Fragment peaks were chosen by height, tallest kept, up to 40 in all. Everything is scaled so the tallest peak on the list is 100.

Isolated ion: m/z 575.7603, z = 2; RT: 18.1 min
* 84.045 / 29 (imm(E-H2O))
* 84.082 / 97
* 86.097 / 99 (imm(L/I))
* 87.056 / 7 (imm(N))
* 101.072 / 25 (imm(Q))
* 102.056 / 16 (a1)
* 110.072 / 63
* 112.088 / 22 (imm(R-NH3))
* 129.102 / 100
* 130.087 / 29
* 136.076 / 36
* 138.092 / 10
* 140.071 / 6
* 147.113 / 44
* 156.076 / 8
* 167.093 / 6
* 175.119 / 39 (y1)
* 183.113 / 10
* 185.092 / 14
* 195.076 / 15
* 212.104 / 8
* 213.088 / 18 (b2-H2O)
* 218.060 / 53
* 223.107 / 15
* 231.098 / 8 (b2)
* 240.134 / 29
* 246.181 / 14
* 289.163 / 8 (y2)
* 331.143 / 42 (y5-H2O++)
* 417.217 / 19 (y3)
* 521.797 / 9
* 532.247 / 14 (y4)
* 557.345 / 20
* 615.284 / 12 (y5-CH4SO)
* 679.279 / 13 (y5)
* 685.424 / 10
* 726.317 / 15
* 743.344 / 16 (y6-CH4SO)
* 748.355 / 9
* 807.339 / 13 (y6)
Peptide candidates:
- ETIQM[+15.9949]DQNR (99%)
Calculated mass: 1149.5084 Da
Precursor mass error: -2.1 ppm
Cleavages seen: 7 of 8
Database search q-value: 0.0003
Precursor neutral mass: 1149.506 Da

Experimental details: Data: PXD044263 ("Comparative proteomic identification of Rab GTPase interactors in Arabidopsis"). Species of origin: Arabidopsis thaliana. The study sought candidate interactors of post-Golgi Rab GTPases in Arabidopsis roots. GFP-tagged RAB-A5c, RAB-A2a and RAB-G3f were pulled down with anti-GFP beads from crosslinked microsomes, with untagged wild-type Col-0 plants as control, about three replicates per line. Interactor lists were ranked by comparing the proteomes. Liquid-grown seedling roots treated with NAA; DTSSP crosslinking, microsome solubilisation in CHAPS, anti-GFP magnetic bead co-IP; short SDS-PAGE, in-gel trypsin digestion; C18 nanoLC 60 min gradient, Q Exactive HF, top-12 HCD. Conditions of this sample: strain: Col-0; material: roots; treatment: naphthyl acetic acid; dose: 5 µM; time: 3 days after treatment (17 days growth); medium: 0.3x Murashige and Skoog, 1% sucrose, liquid; extract: anti-GFP co-immunoprecipitation of crosslinked microsomes. The proteins were cleaved with trypsin.